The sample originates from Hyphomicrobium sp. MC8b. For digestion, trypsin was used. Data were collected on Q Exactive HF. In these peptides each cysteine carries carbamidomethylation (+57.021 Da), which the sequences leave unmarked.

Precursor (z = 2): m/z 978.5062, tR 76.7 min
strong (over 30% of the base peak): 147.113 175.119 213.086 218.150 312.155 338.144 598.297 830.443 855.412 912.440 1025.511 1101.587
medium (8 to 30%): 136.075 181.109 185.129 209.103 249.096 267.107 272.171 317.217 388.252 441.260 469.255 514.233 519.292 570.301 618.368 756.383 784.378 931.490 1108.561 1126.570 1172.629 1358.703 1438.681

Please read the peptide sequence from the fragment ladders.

For precursor m/z 978.5062 and charge 2+: neutral mass 1954.998 Da.

y ions, from the C-terminus, starting at water plus a proton (19.018):
y1 147.113: +128.095 = K
y2 218.150: +71.037 = A
y3 317.217: +99.067 = V
y4 388.252: +71.035 = A
y5 519.292: +131.040 = M
y6 618.368: +99.076 = V
y8 830.443: +212.075 = a gap (could be D + P, in either order)
y9 931.490: +101.047 = T
y11 1101.587: +170.097 = a gap (could be A + V, or G + L/I, in either order)
y12 1172.629: +71.042 = A
y13 1358.703: +186.074 = W
From the last y ion to the whole peptide (MH+): 597.30 = residues not identified by this step

b series | from N-terminus | start H+ (1.007):
b ion 469.255: +468.248 = residues not identified by this step
b ion 598.297: +129.042 = E
b ion 784.378: +186.081 = W
b ion 855.412: +71.034 = A
b ion 912.440: +57.028 = G
b ion 1025.511: +113.071 = L/I
b ion 1126.570: +101.059 = T

So far the sequence reads [468.248 Da]EWAGLT[212.075 Da]VMAVAK, with masses in place of the unread parts. Each L may be isoleucine.

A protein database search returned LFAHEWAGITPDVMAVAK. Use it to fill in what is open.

468.248: LFAH, 468.249 by calculation
212.075: PD, 212.080 by calculation
The whole peptide comes to 1954.998 Da, against 1954.998 measured.

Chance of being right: 99%
Matched peaks:
y1+	147.113
y2+	218.150
y3+	317.217
y4+	388.252
y5+	519.292
y6+	618.368
y8+	830.443
y9+	931.490
y11+	1101.587
y12+	1172.629
y13+	1358.703
b4+	469.255
b5+	598.297
b6+	784.378
b7+	855.412
b8+	912.440
b9+	1025.511
b10+	1126.570
b10-H2O+	1108.561
a4+	441.260
a5+	570.301
a6+	756.383
int AH-CO	181.109
int AH	209.103
int PD	213.086
int HE-H2O	249.096
int HE	267.107
int PDV	312.155
int AHE	338.144
int PDVMA	514.233